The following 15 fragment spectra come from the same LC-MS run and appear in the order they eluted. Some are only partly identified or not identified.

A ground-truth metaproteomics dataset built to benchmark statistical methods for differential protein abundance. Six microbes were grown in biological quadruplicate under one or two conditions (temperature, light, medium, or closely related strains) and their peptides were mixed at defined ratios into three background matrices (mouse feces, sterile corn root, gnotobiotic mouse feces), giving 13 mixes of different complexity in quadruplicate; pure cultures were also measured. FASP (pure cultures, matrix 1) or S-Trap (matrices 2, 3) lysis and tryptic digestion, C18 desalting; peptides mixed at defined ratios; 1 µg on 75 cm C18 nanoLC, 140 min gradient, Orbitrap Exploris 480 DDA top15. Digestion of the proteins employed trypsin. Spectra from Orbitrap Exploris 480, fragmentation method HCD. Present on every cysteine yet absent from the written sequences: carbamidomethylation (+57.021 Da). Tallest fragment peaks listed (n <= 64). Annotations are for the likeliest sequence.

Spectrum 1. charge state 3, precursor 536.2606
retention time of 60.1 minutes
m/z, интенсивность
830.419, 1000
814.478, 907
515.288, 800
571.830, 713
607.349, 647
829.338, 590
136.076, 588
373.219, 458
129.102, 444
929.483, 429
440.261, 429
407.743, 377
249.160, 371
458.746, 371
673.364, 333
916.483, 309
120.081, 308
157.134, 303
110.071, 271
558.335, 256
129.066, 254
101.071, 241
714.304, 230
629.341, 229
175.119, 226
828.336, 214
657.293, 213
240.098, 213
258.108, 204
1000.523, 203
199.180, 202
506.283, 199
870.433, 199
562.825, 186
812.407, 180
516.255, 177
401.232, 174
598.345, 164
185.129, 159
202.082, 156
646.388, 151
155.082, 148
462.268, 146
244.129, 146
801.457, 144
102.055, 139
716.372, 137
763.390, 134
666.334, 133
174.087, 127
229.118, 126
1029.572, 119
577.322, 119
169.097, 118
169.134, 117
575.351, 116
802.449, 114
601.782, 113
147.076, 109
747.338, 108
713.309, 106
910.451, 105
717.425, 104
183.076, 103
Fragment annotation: 101.071 [immonium Q]; 102.055 [immonium E]; 110.071 [immonium H]; 120.081 [immonium F]; 136.076 [immonium Y]; 175.119 [y1]; 249.160 [a2]; 440.261 [y4]; 577.322 [y5]; 601.782 [y10^2]; 657.293 [y11-NH3^2]; 747.338 [y12^2]; 763.390 [y7]; 910.451 [y8]
Plausible peptides: {"IYQEYFGEHPPAR": "about even, 50%", "LYQEYFGEHPPAR": "about even, 50%"}
Leucine and isoleucine cannot be told apart here.
Likely also present: EQPAAILSSR/2 at m/z 536.29, with 258.108 [b2]; 462.268 [y4]; 575.351 [y5]; 646.388 [y6]; 717.425 [y7]; 814.478 [y8]

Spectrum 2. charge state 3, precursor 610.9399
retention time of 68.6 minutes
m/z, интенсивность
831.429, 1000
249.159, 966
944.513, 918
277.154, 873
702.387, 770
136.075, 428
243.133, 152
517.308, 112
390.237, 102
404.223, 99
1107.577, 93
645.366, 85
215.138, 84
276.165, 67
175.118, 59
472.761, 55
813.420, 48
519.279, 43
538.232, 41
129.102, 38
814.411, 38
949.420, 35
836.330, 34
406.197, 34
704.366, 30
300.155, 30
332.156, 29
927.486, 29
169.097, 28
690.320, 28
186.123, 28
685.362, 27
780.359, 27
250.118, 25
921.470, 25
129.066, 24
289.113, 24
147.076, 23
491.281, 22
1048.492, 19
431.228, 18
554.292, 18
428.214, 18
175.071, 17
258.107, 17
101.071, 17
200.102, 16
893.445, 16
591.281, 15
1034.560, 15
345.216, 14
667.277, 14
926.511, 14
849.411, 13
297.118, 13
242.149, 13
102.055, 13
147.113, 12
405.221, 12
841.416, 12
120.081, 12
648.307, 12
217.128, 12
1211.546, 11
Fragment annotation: 129.102 [y1-H2O]; 136.075 [immonium Y]; 147.076 [a2]; 147.113 [y1]; 175.071 [b2]; 289.113 [b3]; 690.320 [y12^2]; 836.330 [y7]; 949.420 [y8]; 1048.492 [y9]; 1211.546 [y10]
Plausible peptides: {"SSNYPAYVLGYHGCDK": "highly likely, 90%"}
Mods: only the fixed ones
Mass error: -3.5 ppm
Order taken from the database: P5-A6, G10-D15
Likely also present: LYIEGQLQTR/2 at m/z 610.84, with 175.118 [y1]; 276.165 [y2]; 277.154 [b2]; 390.237 [b3]; 404.223 [y3]; 517.308 [y4]; 519.279 [b4]; 645.366 [y5]; 702.387 [y6]; 831.429 [y7]; 944.513 [y8]; 1107.577 [y9]

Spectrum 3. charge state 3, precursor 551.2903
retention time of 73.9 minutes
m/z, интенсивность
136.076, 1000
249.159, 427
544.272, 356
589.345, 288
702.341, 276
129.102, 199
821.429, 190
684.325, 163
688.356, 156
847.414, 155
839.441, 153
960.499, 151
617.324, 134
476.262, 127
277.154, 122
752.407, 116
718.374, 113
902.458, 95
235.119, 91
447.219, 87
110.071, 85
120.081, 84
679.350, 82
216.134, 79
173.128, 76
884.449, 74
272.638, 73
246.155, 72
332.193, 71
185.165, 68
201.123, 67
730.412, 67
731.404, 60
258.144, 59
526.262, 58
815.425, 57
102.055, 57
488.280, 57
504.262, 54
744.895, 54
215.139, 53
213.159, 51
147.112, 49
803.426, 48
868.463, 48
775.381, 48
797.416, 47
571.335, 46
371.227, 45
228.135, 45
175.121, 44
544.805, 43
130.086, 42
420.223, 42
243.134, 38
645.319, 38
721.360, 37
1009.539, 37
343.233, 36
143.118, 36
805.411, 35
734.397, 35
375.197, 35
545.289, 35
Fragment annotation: 102.055 [immonium E]; 136.076 [immonium Y]; 175.121 [y1]; 246.155 [y2]; 249.159 [a2]; 277.154 [b2]; 371.227 [int KLE]; 375.197 [y3]; 488.280 [y4]; 544.805 [y9^2]; 545.289 [precursor-H2O^3]; 617.324 [y5]; 679.350 [y12-H2O^2]; 688.356 [y12^2]; 718.374 [y6]; 744.895 [y13^2]; 847.414 [y7]; 960.499 [y8]
Plausible peptides: {"YLEASKLETEIEAR": "almost certain, 99%"}
Mods: none
Mass error: +1.6 ppm
Order taken from the database: E3-S5

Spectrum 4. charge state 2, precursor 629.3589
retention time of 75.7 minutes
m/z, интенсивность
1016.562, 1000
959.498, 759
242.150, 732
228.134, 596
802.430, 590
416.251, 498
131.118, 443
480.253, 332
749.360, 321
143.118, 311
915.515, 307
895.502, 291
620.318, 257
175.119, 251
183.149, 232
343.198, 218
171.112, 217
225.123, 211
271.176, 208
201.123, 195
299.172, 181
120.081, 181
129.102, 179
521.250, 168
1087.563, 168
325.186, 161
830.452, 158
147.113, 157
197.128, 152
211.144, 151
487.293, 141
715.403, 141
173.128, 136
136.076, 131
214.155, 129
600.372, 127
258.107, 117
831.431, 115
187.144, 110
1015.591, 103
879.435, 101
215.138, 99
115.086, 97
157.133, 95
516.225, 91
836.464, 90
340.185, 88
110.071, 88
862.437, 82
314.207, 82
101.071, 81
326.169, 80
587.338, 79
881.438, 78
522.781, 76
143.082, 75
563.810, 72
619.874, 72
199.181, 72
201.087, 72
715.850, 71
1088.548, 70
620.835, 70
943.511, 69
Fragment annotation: 101.071 [immonium Q]; 129.102 [y1-H2O]; 147.113 [y1]; 201.123 [y2-NH3]; 214.155 [a2]; 225.123 [b2-NH3]; 242.150 [b2]; 325.186 [b3-H2O]; 326.169 [b3-NH3]; 343.198 [b3]; 416.251 [y4]; 563.810 [y11-H2O^2]; 600.372 [y6]; 715.403 [y7]; 802.430 [y8]; 915.515 [y9]; 1016.562 [y10]
Plausible peptides: {"LQTLSDLAPTAK": "almost certain, 99%"}
Mods: none
Mass error: +4.5 ppm
Order taken from the database: L1-Q2, L7-A8, P9-A11
Likely also present: AVGAPIEVAGM(ox)AR/2 at m/z 629.33, with 171.112 [b2]; 175.119 [y1]; 228.134 [b3]; 299.172 [b4]; 521.250 [y5]; 620.318 [y6]; 749.360 [y7]; 959.498 [y9]; 1087.563 [y11]

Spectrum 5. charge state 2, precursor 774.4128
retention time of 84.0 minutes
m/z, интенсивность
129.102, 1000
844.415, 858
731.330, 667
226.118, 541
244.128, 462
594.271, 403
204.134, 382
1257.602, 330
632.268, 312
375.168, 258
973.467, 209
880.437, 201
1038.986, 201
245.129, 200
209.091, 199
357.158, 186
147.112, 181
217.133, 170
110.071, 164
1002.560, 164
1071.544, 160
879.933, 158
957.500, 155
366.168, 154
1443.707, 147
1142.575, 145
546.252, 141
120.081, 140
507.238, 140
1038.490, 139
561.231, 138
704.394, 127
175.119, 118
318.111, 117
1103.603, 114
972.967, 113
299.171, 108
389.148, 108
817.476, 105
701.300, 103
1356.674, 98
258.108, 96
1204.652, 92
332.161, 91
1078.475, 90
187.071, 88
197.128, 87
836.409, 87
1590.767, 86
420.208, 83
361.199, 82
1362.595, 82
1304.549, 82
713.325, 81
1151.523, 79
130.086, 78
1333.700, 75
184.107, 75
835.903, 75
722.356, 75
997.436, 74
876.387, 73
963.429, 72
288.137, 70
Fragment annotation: 175.119 [y1]; 197.128 [b2-H2O]; 704.394 [y6]; 817.476 [y7]; 1002.560 [y9]; 1103.603 [y10]; 1204.652 [y11]; 1333.700 [y12]; 1356.674 [b13-NH3]
Plausible peptides: {"LTETTGQLSTIIDR": "highly likely, 90%"}
Mods: none
Mass error: -5.9 ppm
Order taken from the database: L1-T2, G6-Q7, S9-D13
Likely also present: DKMGEAPFSVDANLLHSSSEGK/3 at m/z 773.70, with 147.112 [y1]; 204.134 [y2]; 244.128 [b2]; 375.168 [b3]; 420.208 [y4]; 507.238 [y5]; 561.231 [b5]; 594.271 [y6]; 632.268 [b6]; 731.330 [y7]; 844.415 [y8]; 876.387 [b8]; 957.500 [y9]; 963.429 [b9]; 1071.544 [y10]; 1142.575 [y11]; 1257.602 [y12]; 1362.595 [b13]; 1443.707 [y14]; 1590.767 [y15]

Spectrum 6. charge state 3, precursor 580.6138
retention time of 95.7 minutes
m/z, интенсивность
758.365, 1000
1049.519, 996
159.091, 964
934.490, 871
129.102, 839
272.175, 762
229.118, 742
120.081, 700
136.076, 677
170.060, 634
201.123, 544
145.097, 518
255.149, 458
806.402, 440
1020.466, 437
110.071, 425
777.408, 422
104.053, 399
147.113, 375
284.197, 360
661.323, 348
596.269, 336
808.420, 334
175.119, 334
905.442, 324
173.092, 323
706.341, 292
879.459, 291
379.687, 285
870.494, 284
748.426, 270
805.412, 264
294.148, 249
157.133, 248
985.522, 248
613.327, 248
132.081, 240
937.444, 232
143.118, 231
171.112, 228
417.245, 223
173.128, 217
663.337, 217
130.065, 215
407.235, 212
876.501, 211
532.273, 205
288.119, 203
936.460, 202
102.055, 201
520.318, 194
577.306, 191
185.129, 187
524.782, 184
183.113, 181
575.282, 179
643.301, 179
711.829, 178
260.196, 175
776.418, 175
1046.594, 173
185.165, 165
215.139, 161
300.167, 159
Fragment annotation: 102.055 [immonium E]; 120.081 [immonium F]; 136.076 [immonium Y]; 159.091 [immonium W]; 175.119 [y1]; 272.175 [a2]; 300.167 [b2]; 379.687 [y6^2]; 417.245 [y3]; 532.273 [y4]; 596.269 [b9-NH3^2]; 643.301 [y5-H2O]; 661.323 [y5]; 711.829 [y11-H2O^2]; 758.365 [y6]; 905.442 [y7]; 1020.466 [y8]
Plausible peptides: {"WLEYKDFPEDLER": "almost certain, 99%"}
Mods: none
Mass error: -0.4 ppm
Order taken from the database: W1-L2, E3-K5, L11-E12
Likely also present: THIDEPLMVEMADIK/3 at m/z 581.29, with 147.113 [y1]; 260.196 [y2]; 706.341 [y6]; 805.412 [y7]; 806.402 [b7]; 937.444 [b8]

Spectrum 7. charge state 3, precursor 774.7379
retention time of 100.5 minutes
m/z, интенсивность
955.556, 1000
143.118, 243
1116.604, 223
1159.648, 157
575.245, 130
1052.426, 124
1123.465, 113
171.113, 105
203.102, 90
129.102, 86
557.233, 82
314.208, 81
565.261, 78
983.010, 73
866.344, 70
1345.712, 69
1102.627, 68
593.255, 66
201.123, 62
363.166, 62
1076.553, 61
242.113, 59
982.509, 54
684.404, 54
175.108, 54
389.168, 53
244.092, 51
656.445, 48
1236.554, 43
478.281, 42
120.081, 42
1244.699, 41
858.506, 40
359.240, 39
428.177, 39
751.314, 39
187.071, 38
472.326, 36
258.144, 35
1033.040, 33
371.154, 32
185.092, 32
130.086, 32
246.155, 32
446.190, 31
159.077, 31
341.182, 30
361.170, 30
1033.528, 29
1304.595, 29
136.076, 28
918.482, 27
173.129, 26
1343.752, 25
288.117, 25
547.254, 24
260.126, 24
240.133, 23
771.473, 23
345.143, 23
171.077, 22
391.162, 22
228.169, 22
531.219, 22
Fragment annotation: 120.081 [immonium F]; 136.076 [immonium Y]; 143.118 [a2]; 171.113 [b2]; 240.133 [b3-H2O]; 244.092 [int GAD]; 246.155 [y2]; 258.144 [b3]; 341.182 [b4-H2O]; 345.143 [int TGAD]; 684.404 [y6]; 918.482 [y16^2]; 982.509 [y18^2]; 983.010 [y18^2 13C]; 1033.040 [y19^2]; 1076.553 [y20^2]; 1116.604 [y10]; 1244.699 [y11]
Plausible peptides: {"GLSTGADDYVVKPFSTPELVAR": "highly likely, 90%"}
Mods: none
Mass error: +0.7 ppm
Order taken from the database: G1-L2, G5-A6, D7-V11, P13-T16, P17-V20, A21-R22
Likely also present: TTGEGFPSDAIILAR/2 at m/z 774.41, with 203.102 [b2]; 260.126 [b3]; 359.240 [y3]; 389.168 [b4]; 446.190 [b5]; 472.326 [y4]; 593.255 [b6]; 656.445 [y6]; 771.473 [y7]; 858.506 [y8]; 955.556 [y9]; 1102.627 [y10]; 1159.648 [y11]; 1345.712 [y13]

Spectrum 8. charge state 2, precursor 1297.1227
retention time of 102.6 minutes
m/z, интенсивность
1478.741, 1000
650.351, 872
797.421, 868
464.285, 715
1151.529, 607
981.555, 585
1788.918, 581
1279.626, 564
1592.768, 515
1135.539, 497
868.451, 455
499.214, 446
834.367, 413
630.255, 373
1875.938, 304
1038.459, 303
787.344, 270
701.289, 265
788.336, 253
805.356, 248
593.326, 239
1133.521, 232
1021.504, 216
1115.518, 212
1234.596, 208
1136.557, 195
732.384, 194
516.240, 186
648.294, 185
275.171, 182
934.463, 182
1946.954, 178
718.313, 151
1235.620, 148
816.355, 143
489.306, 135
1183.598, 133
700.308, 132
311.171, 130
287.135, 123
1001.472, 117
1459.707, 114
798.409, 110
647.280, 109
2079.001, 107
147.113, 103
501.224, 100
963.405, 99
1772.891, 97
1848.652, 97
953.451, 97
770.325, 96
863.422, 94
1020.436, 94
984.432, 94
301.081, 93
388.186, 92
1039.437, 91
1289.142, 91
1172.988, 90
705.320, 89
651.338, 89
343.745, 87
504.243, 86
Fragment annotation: 147.113 [y1]; 275.171 [y2]; 287.135 [int TGQ]; 311.171 [int PVN]; 388.186 [b4]; 489.306 [y4]; 499.214 [b5-NH3]; 516.240 [b5]; 630.255 [b6-NH3]; 647.280 [b6]; 700.308 [b7-H2O]; 701.289 [b7-NH3]; 718.313 [b7]; 732.384 [y6]; 787.344 [b8-H2O]; 788.336 [b8-NH3]; 805.356 [b8]; 863.422 [y7]; 934.463 [y8]; 984.432 [b10-NH3]; 1001.472 [b10]; 1021.504 [y9]; 1115.518 [b11]; 1135.539 [y10]; 1234.596 [y11]; 1478.741 [y13]; 1592.768 [y14]; 1788.918 [y16]; 1875.938 [y17]; 1946.954 [y18]
Plausible peptides: {"QTTGQMASPVNPFVNSAMNETIQK": "almost certain, 99%"}
Mods: none
Mass error: -0.1 ppm
Protein's organism: Rhizobium johnstonii
Order taken from the database: Q1-G4, P9-V10, P12-F13, N19-E20, T21-I22

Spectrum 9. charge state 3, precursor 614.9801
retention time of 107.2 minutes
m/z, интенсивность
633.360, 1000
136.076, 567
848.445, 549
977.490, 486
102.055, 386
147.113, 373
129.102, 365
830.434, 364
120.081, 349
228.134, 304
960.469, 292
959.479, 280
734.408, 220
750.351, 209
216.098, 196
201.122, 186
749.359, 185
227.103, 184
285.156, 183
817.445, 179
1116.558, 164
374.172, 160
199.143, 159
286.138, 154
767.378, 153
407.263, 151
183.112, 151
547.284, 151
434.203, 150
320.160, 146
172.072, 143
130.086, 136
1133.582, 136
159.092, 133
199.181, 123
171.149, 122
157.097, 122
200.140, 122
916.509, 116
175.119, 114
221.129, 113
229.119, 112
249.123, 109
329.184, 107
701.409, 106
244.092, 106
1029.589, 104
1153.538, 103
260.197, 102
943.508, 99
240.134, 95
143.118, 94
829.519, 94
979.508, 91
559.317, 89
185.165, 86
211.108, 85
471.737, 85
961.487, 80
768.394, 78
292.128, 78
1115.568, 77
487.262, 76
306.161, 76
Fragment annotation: 102.055 [immonium E]; 120.081 [immonium F]; 129.102 [y1-H2O]; 130.086 [y1-NH3]; 136.076 [immonium Y]; 147.113 [y1]; 157.097 [int GV]; 200.140 [a2]; 201.122 [int VE-CO]; 211.108 [b2-NH3]; 216.098 [int NT]; 221.129 [int TF-CO]; 227.103 [int PE]; 228.134 [b2]; 229.119 [int VE]; 244.092 [int EN]; 249.123 [int TF]; 260.197 [y2]; 286.138 [int GVE]; 292.128 [int AYG]; 320.160 [int TFA]; 329.184 [b3]; 374.172 [int PEF]; 407.263 [y3]; 434.203 [int NTFA]; 547.284 [b5]; 633.360 [y5]; 734.408 [y6]; 749.359 [b7-H2O]; 750.351 [b7-NH3]; 767.378 [b7]; 830.434 [y7-H2O]; 848.445 [y7]; 959.479 [y8-H2O]; 960.469 [y8-NH3]; 977.490 [y8]; 1115.568 [y10-H2O]; 1116.558 [y10-NH3]; 1133.582 [y10]
Plausible peptides: {"INTFAYGVENTPEFLK": "almost certain, 99%"}
Mods: none
Mass error: -0.8 ppm
Order taken from the database: I1-N2, F4-A5, P12-E13

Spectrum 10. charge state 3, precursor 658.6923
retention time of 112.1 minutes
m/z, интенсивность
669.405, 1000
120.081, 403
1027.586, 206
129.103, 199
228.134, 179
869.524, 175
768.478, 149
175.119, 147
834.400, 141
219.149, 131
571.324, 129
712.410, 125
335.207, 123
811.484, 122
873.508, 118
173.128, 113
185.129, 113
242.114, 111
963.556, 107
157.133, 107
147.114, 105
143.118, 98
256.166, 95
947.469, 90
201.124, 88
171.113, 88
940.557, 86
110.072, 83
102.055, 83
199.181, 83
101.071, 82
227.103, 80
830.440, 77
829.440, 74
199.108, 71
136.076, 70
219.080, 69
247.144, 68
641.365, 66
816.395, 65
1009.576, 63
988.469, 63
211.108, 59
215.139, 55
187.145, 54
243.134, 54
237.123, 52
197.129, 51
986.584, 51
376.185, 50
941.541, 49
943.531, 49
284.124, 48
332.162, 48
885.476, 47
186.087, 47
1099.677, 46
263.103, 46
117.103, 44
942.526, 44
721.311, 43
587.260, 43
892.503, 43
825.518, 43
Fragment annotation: 101.071 [immonium Q]; 102.055 [immonium E]; 136.076 [immonium Y]; 175.119 [y1]; 211.108 [b2-NH3]; 228.134 [b2]; 335.207 [y6^2]; 669.405 [y6]; 721.311 [b7]; 768.478 [y7]; 816.395 [b8-H2O]; 834.400 [b8]; 869.524 [y8]; 940.557 [y9]; 1009.576 [y10-H2O]; 1027.586 [y10]
Plausible peptides: {"VQEGYGSLISATVPNVALR": "almost certain, 99%"}
Mods: none
Mass error: -1.6 ppm
Order taken from the database: V1-Q2, E3-S7, P14-L18

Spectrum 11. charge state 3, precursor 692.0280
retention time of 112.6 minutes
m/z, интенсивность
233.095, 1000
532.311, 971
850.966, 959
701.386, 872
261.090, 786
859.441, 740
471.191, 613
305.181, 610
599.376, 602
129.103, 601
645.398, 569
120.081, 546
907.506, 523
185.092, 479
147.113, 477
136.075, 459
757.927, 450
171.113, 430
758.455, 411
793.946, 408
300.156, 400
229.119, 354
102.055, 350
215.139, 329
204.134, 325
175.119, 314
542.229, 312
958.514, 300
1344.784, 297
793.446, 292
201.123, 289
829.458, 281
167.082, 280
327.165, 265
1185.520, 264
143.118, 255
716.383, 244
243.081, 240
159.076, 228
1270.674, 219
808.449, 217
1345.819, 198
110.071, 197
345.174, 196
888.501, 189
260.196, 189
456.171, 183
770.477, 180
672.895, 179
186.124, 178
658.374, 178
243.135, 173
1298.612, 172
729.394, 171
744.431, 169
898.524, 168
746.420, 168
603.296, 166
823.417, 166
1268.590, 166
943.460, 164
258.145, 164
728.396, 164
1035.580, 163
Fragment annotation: 102.055 [a1]; 129.103 [y1-H2O]; 147.113 [y1]; 159.076 [int TG]; 186.124 [y2-H2O]; 201.123 [int IS]; 204.134 [y2]; 229.119 [int ID]; 233.095 [a2]; 243.081 [b2-H2O]; 258.145 [y6-NH3^2]; 261.090 [b2]; 300.156 [int IDA]; 305.181 [y3]; 471.191 [b4-H2O]; 532.311 [y6]; 542.229 [b5-H2O]; 645.398 [y7]; 701.386 [y14^2]; 757.927 [y15^2]; 793.446 [y16^2]; 793.946 [y16^2 13C]; 850.966 [y17^2]; 907.506 [y18^2]; 1185.520 [b11-H2O]; 1298.612 [b12-H2O]
Plausible peptides: {"EMIDAISGRDDLLIGAVTGK": "highly likely, 90%"}
Mods: none
Mass error: -7.4 ppm
Order taken from the database: E1-M2, S7-L13, G15-V17
Likely also present: IGSSLEAAPLVHIADPELLK/3 at m/z 691.73, with 171.113 [b2]; 260.196 [y2]; 345.174 [b4]; 599.376 [y5]; 898.524 [y8]; 1035.580 [y9]; 1344.784 [y12]

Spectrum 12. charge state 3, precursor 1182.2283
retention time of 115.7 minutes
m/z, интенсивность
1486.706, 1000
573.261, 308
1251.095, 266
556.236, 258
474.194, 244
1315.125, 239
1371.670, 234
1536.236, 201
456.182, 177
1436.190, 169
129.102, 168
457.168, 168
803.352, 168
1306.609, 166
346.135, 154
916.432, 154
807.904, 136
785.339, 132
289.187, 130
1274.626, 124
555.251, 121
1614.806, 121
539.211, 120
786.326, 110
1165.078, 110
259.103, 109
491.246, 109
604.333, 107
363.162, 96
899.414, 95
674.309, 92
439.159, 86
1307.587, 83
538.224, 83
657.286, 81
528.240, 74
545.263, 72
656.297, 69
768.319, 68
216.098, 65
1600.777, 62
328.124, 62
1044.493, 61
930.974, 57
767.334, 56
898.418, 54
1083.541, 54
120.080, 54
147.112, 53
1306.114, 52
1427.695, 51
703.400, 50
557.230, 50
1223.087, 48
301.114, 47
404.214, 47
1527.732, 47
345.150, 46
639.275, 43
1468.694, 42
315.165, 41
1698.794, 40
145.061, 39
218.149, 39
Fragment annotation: 120.080 [immonium F]; 129.102 [y1-H2O]; 145.061 [b2]; 147.112 [y1]; 216.098 [int SQ]; 218.149 [y2]; 259.103 [b3]; 289.187 [y3]; 301.114 [int QGD]; 315.165 [int SQV]; 328.124 [b4-H2O]; 346.135 [b4]; 404.214 [y4]; 456.182 [b5-H2O]; 457.168 [b5-NH3]; 474.194 [b5]; 491.246 [y5]; 555.251 [b6-H2O]; 556.236 [b6-NH3]; 573.261 [b6]; 604.333 [y6]; 656.297 [b7-H2O]; 657.286 [b7-NH3]; 674.309 [b7]; 703.400 [y7]; 785.339 [b8-H2O]; 786.326 [b8-NH3]; 803.352 [b8]; 807.904 [y15^2]; 898.418 [b9-H2O]; 899.414 [b9-NH3]; 916.432 [b9]; 930.974 [y17^2]; 1044.493 [b10]; 1083.541 [y20^2]; 1165.078 [y21^2]; 1251.095 [y23^2]; 1274.626 [y12]; 1306.114 [y24-H2O^2]; 1306.609 [y24-NH3^2]; 1315.125 [y24^2]; 1371.670 [y25^2]; 1436.190 [y26^2]; 1468.694 [y14-H2O]; 1486.706 [y14]; 1527.732 [b28^2]; 1536.236 [y28^2]; 1614.806 [y15]
Plausible peptides: {"SGNSQVTEIQGDYGTFFVKPDGSYTYVLSDAAK": "almost certain, 99%"}
Mods: none
Mass error: -1.4 ppm
Order taken from the database: S1-G2, G11-D12, G14-F16, F17-V18, P20-D21, G22-Y26

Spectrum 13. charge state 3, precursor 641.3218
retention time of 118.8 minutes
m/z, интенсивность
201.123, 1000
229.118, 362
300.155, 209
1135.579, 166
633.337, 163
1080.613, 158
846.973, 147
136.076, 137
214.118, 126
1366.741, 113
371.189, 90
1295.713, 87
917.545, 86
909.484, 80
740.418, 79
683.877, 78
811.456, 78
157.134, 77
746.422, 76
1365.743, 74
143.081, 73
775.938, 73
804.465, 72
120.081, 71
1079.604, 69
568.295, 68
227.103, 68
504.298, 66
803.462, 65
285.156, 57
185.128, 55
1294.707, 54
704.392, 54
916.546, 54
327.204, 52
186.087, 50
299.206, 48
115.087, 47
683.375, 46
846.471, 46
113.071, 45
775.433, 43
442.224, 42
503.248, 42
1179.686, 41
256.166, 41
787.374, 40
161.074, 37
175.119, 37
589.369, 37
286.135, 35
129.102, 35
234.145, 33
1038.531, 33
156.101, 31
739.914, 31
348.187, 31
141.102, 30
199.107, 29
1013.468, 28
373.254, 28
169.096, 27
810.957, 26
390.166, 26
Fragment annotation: 136.076 [immonium Y]; 161.074 [a2]; 175.119 [y1]; 373.254 [y3]; 504.298 [y4]; 568.295 [y9^2]; 633.337 [y5]; 746.422 [y6]; 787.374 [b9]; 909.484 [y7]; 1013.468 [b11]; 1038.531 [y8]; 1135.579 [y9]
Plausible peptides: {"GMGSAVGQVPEYIEMVVR": "highly likely, 90%"}
Mods: none
Mass error: -0.1 ppm
Order taken from the database: G1-V9
Likely also present: DIAAAIADVYLVDKLNSK/3 at m/z 640.35, with 229.118 [b2]; 234.145 [y2]; 300.155 [b3]; 348.187 [y3]; 371.189 [b4]; 589.369 [y5]; 704.392 [y6]; 803.462 [y7]; 916.546 [y8]; 1079.604 [y9]

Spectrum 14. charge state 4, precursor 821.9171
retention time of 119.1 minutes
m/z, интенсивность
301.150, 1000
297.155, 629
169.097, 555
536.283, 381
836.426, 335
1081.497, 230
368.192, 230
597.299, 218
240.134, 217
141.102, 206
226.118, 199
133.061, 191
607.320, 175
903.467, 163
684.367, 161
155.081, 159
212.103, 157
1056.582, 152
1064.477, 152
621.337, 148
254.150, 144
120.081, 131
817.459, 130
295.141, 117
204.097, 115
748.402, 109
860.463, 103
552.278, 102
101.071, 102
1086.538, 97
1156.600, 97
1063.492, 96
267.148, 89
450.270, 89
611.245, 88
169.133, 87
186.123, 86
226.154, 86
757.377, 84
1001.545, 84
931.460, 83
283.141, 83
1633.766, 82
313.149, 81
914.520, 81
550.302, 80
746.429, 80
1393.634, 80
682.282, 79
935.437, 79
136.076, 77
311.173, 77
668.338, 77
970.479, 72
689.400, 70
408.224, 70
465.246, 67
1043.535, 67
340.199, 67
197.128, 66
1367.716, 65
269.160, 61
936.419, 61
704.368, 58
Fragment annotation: 101.071 [immonium Q]; 120.081 [immonium F]; 133.061 [y1]; 136.076 [immonium Y]; 204.097 [y2]; 226.118 [int PGA]; 240.134 [int PAA]; 254.150 [int VPG]; 283.141 [a2]; 295.141 [int PTN-H2O]; 297.155 [int PAQ]; 301.150 [y3]; 311.173 [int GVPG]; 313.149 [int PTN]; 368.192 [int APAQ]; 408.224 [int PGVPG]; 450.270 [int PVPGV]; 465.246 [int PAQPA]; 536.283 [int PAAPAQ]; 552.278 [int PTNPAA]; 597.299 [y6]; 611.245 [b5]; 668.338 [y7]; 682.282 [b6]; 836.426 [y9]; 1063.492 [b10-H2O]; 1064.477 [b10-NH3]; 1081.497 [b10]; 1393.634 [b13]
Plausible peptides: {"YFDNAAGTLQPTNPAAPVPGVPGAAAPAAPAQPAN": "highly likely, 90%"}
Mods: none
Mass error: +4.0 ppm
Order taken from the database: Y1-A5, G7-Q10, P11-N13, P14-A26, P27-A28, P30-Q32

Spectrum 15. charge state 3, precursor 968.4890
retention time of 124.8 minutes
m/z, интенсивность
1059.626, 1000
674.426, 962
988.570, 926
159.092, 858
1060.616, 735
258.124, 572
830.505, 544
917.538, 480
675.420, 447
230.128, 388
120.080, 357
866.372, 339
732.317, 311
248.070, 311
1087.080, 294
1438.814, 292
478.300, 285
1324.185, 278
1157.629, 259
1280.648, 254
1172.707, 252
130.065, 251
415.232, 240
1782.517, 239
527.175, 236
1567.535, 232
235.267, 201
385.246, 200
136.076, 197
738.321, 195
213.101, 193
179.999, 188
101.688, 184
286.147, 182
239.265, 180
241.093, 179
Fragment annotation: 120.080 [immonium F]; 159.092 [immonium W]; 230.128 [a2]; 248.070 [int SC]; 258.124 [b2]; 415.232 [int PVFA]; 478.300 [y4]; 674.426 [y6]; 732.317 [b6]; 830.505 [y8]; 866.372 [b16^2]; 917.538 [y9]; 988.570 [y10]; 1059.626 [y11]; 1172.707 [y12]; 1438.814 [y16-H2O]
Plausible peptides: {"WASCNIFSTQDHAAAAIAASGVPVFAIK": "highly likely, 90%"}
Mods: only the fixed ones
Mass error: +0.5 ppm
Order taken from the database: W1-A2, S3-I6, F7-A16, G21-V22, P23-V24, F25-K28